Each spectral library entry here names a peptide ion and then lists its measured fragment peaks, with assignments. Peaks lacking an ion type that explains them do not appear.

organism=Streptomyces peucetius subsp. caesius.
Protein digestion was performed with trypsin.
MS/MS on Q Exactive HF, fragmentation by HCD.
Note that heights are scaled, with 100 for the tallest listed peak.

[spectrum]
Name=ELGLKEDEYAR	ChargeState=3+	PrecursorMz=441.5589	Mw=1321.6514
102.055		40 "a1"
112.087		13 "immonium R-NH3"
136.076		70 "immonium Y"
143.118		96 "internal LG-CO"
157.109		7 "y1-H2O"
158.092		22 "y1-NH3"
171.113		12 "internal LG"
175.119		100 "y1"
215.139		73 "a2"
225.124		32 "b2-H2O"
229.130		10 "y2-NH3"
240.135		8 "internal KE-H2O"
243.134		9 "b2"
246.156		62 "y2"
258.145		7 "internal KE"
373.170		13 "internal KED"
409.220		67 "y3"
428.248		10 "internal GLKE"
446.714		8 "y7-H2O^2"
447.205		15 "y7-NH3^2"
455.717		43 "y7^2"
520.254		24 "y4-H2O"
531.761		7 "y9-H2O^2"
538.262		37 "y4"
540.771		26 "y9^2"
653.284		41 "y5"
764.323		20 "y6-H2O"
767.393		15 "b7-H2O"
782.331		80 "y6"
910.433		23 "y7"
Chance of being right: 99%

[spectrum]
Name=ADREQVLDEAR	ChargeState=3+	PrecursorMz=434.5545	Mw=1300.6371
101.072		28 "immonium Q"
102.055		13 "immonium E"
112.087		16 "immonium R-NH3"
158.093		22 "y1-NH3"
159.077		20 "a2"
175.119		91 "y1"
187.072		14 "b2"
229.128		16 "y2-NH3"
246.156		69 "y2"
375.198		61 "y3"
472.215		11 "b4"
490.226		100 "y4"
572.282		22 "a5"
585.299		66 "y5-H2O"
600.274		68 "b5"
603.312		57 "y5"
671.348		41 "a6"
699.340		40 "b6"
702.374		13 "y6"
Chance of being right: 99%

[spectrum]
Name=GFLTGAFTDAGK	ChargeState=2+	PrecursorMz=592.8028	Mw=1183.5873
84.081		12 "immonium K-NH3"
86.097		100 "immonium L/I"
120.081		80 "immonium F"
129.103		52 "y1-H2O"
130.087		5 "y1-NH3"
147.113		9 "y1"
159.076		6 "internal TG"
177.103		67 "a2"
186.124		7 "y2-H2O"
187.145		13 "internal LT-CO"
204.135		14 "y2"
205.098		43 "b2"
215.140		17 "internal LT"
230.113		4 "internal TGA"
275.171		26 "y3"
318.181		7 "b3"
377.183		4 "internal TGAF"
390.200		13 "y4"
419.229		5 "b4"
481.751		4 "y10-H2O^2"
491.244		12 "y5"
638.312		19 "y6"
709.352		9 "y7"
766.373		37 "y8"
849.407		4 "y9-H2O"
867.420		38 "y9"
980.504		9 "y10"
Chance of being right: 99%

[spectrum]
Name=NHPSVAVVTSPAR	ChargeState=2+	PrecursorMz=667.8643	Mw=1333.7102
110.072		19 "immonium H"
141.102		3 "internal PA-CO"
167.081		3 "internal PS-H2O"
169.097		2 "internal PA"
175.119		9 "y1"
185.093		3 "internal PS"
224.114		11 "a2"
235.083		76 "b2-NH3"
235.117		3 "internal HP"
252.109		86 "b2"
266.150		4 "internal PSV-H2O"
284.162		4 "internal PSV"
326.183		4 "y3-NH3"
343.207		3 "y3"
355.197		7 "internal PSVA"
430.242		4 "y4"
531.287		5 "y5"
542.313		3 "y11^2"
601.835		5 "y12-H2O^2"
630.358		9 "y6"
659.351		4 "p-NH3^2"
729.423		9 "y7"
800.465		15 "y8"
899.526		5 "y9"
986.561		10 "y10"
1065.609		4 "y11-H2O"
1066.591		3 "y11-NH3"
1083.615		100 "y11"
Chance of being right: 99%

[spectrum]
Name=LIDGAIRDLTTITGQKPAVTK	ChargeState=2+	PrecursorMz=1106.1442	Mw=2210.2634
169.097		18 "internal PA"
185.129		5 "internal AI"
199.181		5 "a2"
230.150		5 "y2-H2O"
248.160		11 "y2"
268.165		20 "internal PAV"
287.136		4 "internal TGQ"
347.230		7 "y3"
369.212		10 "internal PAVT"
396.261		14 "internal KPAV"
497.310		9 "y5-H2O"
498.300		3 "internal IRDL"
515.319		100 "y5"
643.413		13 "y6"
739.448		4 "b7"
828.493		6 "y8"
854.473		14 "b8"
897.517		7 "b17^2"
927.039		4 "y18-NH3^2"
929.536		9 "y9"
935.541		30 "y18^2"
967.559		7 "b9"
1024.584		5 "b20-NH3^2"
1068.599		7 "b10"
1097.144		10 "p-H2O^2"
1097.635		18 "p-NH3^2"
1169.656		7 "b11"
1244.728		4 "y12"
1254.749		5 "a12"
1282.737		24 "b12"
1365.791		3 "b13-H2O"
1366.762		4 "b13-NH3"
1383.785		15 "b13"
1440.818		9 "b14"
1540.873		7 "a15"
1541.873		7 "a15 iso1"
1568.863		25 "b15"
1679.945		4 "b16-NH3"
1696.958		57 "b16"
Chance of being right: 99%